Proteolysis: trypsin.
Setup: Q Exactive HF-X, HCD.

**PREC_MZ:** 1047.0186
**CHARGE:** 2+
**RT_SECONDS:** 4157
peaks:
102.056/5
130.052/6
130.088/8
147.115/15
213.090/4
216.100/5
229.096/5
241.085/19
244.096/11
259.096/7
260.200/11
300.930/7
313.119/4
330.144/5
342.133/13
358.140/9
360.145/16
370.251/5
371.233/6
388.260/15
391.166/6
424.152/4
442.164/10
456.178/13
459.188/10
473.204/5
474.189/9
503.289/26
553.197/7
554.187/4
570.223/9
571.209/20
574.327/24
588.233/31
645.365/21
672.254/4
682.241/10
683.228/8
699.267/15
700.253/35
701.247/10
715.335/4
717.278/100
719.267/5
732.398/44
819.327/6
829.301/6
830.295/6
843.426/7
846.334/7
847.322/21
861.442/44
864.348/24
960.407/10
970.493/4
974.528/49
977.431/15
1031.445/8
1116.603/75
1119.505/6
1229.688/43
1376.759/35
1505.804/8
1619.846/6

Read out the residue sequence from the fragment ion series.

The neutral mass is 2092.023 Da for the 2+ precursor at m/z 1047.0186.

y ions in order from the C-terminus, measured from water plus a proton (19.018):
y1 147.115: +128.097 = K
y2 260.200: +113.085 = L/I
y3 388.260: +128.060 = Q
y4 503.289: +115.029 = D
y5 574.327: +71.038 = A
y6 645.365: +71.038 = A
y7 732.398: +87.033 = S
y8 861.442: +129.044 = E
y9 974.528: +113.086 = L/I
y11 1116.603: +142.075 = possibly A + A
y12 1229.688: +113.085 = L/I
y13 1376.759: +147.071 = F
y14 1505.804: +129.045 = E
y15 1619.846: +114.042 = N
What is left from the last y ion to MH+: 473.18 = unidentified residues

For the b series, read from the N-terminus and start from a proton (1.007):
b1 130.052: +129.045 = possibly E
b2 259.096: +129.044 = E
b3 360.145: +101.049 = T
b4 474.189: +114.044 = N
b5 588.233: +114.044 = N
b6 717.278: +129.045 = E
b7 864.348: +147.070 = F
b8 977.431: +113.083 = L/I
b10 1119.505: +142.074 = possibly A + A

So far the sequence reads {129.045}ETNNEFL{142.074}LESAADQLK, with masses in place of the unread parts. L is written for L/I.

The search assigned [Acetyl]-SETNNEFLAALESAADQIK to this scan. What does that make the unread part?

- [Acetyl]-S: calculated 129.043, observed 129.045
- AA: calculated 142.074, observed 142.074
Whole peptide: calculated 2091.996 Da, measured 2092.023.

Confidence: secure, 99%
Peak identities: 717.28 b6; 1116.60 y11; 974.53 y9; 732.40 y7; 861.44 y8; 1229.69 y12; 1376.76 y13; 700.25 b6-NH3; 588.23 b5; 503.29 y4; 864.35 b7; 574.33 y5; 847.32 b7-NH3; 645.37 y6; 571.21 b5-NH3; 241.09 b2-H2O; 360.15 b3; 147.12 y1; 388.26 y3; 699.27 b6-H2O; 977.43 b8; 342.13 b3-H2O; 456.18 b4-H2O; 244.10 internal-NE; 260.20 y2; 459.19 internal-ETNN; 960.41 b8-NH3; 570.22 b5-H2O; 358.14 internal-NNE; 474.19 b4; 130.09 y1-NH3; 1505.80 y14; 1031.45 b9-NH3; 843.43 y8-H2O; 846.33 b7-H2O; 259.10 b2; 130.05 b1; 391.17 internal-NEF; 1119.51 b10; 1619.85 y15; 371.23 y3-NH3; 229.10 internal-NN; 330.14 internal-TNN; 102.06 a1; 216.10 internal-TN; 370.25 y3-H2O